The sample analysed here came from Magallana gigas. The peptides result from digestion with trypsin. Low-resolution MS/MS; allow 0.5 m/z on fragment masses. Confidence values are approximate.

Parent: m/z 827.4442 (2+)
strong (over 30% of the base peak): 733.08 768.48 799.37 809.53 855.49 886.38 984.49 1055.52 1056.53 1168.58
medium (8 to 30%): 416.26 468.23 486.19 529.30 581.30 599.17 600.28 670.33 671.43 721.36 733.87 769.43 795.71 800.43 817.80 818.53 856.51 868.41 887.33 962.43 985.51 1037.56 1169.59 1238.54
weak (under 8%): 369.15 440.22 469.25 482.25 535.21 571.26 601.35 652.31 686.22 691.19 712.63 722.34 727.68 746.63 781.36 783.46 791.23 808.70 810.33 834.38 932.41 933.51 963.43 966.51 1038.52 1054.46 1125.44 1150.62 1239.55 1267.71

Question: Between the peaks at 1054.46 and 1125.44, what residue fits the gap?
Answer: It works out to 70.98, which fits alanine (A) (residue mass 71.04).

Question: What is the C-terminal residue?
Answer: It is arginine (R).

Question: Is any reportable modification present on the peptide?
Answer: The answer is no.

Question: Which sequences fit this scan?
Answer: EAADVIAESPAALQLR
Confidence in the match: near certain
Runners-up: -

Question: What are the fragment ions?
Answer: 369.15 is b4-H2O+, 416.26 is y3+, 468.23 is b5-H2O+, 469.25 is b5-H2O+ M+1, 486.19 is b5+, 529.30 is y4+, 571.26 is a6+, 581.30 is b6-H2O+, 599.17 is b6+, 652.31 is b7-H2O+, 670.33 is b7+, 671.43 is y6+, 768.48 is y7+, 769.43 is y7+ M+1, 781.36 is b8-H2O+, 799.37 is b8+, 800.43 is b8+ M+1, 818.53 is precursor-H2O++, 855.49 is y8+, 856.51 is y8+ M+1, 868.41 is b9-H2O+, 886.38 is b9+, 887.33 is b9+ M+1, 966.51 is y9-H2O+, 984.49 is y9+, 985.51 is y9+ M+1, 1037.56 is y10-H2O+, 1054.46 is b11+, 1055.52 is y10+, 1056.53 is y10+ M+1, 1125.44 is b12+, 1150.62 is y11-H2O+, 1168.58 is y11+, 1169.59 is y11+ M+1, 1238.54 is b13+, 1239.55 is b13+ M+1, 1267.71 is y12+

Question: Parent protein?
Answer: Mechanosensory protein 2 (CGI_10014244, K1QR58), residues 236 to 251 (not unique: other genes encoding it, 7).